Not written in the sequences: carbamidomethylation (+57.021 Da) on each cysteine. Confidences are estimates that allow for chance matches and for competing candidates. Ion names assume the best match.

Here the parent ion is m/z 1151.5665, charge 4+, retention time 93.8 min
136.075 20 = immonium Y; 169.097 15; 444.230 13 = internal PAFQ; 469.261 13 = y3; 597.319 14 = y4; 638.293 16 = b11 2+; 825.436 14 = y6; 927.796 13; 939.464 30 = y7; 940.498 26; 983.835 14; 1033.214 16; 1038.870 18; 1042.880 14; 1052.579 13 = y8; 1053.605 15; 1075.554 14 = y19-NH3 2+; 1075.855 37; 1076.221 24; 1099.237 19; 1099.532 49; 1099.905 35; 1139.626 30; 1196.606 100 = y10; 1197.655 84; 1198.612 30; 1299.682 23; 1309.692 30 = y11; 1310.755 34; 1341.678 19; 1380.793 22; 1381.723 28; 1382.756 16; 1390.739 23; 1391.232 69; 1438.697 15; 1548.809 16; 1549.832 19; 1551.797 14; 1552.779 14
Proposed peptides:
#1 (-17.03)-QENQDGRYSLTYIYTGLSKHVEDVPAFQALGSLNDLQFFR 60%
Observed mass: 4602.237 Da

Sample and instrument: The material is from Homo sapiens. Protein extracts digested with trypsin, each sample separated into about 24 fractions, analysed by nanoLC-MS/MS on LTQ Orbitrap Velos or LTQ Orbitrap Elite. Acquired with HCD fragmentation.